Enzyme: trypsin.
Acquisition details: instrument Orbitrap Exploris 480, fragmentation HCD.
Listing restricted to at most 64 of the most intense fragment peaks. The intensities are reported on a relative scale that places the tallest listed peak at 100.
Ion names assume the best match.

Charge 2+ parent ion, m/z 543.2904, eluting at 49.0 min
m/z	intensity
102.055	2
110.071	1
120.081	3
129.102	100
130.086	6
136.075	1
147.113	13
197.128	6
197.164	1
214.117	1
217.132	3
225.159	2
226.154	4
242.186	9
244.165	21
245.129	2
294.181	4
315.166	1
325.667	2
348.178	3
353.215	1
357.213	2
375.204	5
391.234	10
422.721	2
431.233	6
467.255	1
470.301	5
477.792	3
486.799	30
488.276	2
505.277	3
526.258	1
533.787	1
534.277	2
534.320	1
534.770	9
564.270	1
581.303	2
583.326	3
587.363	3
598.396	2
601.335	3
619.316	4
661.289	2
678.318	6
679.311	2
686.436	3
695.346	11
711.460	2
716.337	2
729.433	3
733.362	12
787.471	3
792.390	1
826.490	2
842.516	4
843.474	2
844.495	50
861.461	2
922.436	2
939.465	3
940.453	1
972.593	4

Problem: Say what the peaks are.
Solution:
129.102: y1-H2O
147.113: y1
733.362: y6
695.346: b6
391.234: y3
431.233: y7++
197.128: a2
130.086: y1-NH3
678.318: b6-NH3
619.316: y5
294.181: y2
348.178: b6++
120.081: immonium F
505.277: y4
939.465: b8
581.303: b5
861.461: y7
922.436: b8-NH3
422.721: y7-NH3++
716.337: y6-NH3
353.215: b3

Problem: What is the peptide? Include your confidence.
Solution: (-17.03)-QIKNNNPFK (prob. 0.99)

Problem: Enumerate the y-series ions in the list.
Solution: y1, y2, y3, y4, y5, y6 and y7.

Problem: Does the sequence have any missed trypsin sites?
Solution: Yes, 1: after K3.

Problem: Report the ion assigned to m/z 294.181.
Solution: m/z 294.181 is due to y2, that is, the last 2 residues (FK), charge 1+.